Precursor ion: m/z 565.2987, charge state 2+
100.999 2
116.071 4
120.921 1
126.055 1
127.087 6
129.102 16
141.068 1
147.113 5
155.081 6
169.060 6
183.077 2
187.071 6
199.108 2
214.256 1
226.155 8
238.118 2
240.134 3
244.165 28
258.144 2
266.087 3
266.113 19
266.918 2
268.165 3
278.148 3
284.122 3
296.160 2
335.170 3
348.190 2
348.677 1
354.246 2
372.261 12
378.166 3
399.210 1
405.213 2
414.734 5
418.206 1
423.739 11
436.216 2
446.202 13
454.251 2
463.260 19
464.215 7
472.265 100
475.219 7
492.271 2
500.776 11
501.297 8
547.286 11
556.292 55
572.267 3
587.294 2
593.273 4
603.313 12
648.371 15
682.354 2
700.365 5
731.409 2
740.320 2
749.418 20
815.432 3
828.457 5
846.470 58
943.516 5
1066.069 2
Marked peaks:
GP-CO internal	127.09
y1-H2O	129.10
y1	147.11
GP internal	155.08
b2-H2O	169.06
b2	187.07
PT internal	199.11
y2-H2O	226.16
EK-H2O internal	240.13
y2	244.17
EK internal	258.14
b3-H2O	266.11
PPT-H2O internal	278.15
b3	284.12
PPT internal	296.16
y3-H2O	354.25
y3	372.26
TFE internal	378.17
FEK internal	405.21
y7-H2O²⁺	414.73
y7²⁺	423.74
y8-H2O²⁺	463.26
b5-H2O	464.22
y8²⁺	472.27
PTFE internal	475.22
y9²⁺	500.78
y4	501.30
prec-H2O²⁺	556.29
PPTFE internal	572.27
PTFEK internal	603.31
y5	648.37
PPTFEK internal	700.37
y6-H2O	731.41
b7-H2O	740.32
y6	749.42
y7-H2O	828.46
y7	846.47
y8	943.52
Candidates: {"EGPPTFEKPK": "very high, 99%"}
Monoisotopic mass: 1128.5815 Da | Mass error: +1.2 ppm | Explained intensity: 87% | Cleavages seen: 9 of 9 | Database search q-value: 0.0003 | Measured neutral mass: 1128.583 Da

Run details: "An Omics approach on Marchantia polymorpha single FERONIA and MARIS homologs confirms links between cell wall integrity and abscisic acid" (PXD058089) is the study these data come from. Organism of origin: Marchantia polymorpha. Sample conditions: run type: fraction series; material: thallus with rhizoids; pooled conditions: Tak-1, Tak-2, Mpfer-1, Mpmri-1; extract: strong cation exchange fractionation; fraction: SCX fraction 5. Digestion: trypsin. Acquisition: HCD on Q Exactive Plus.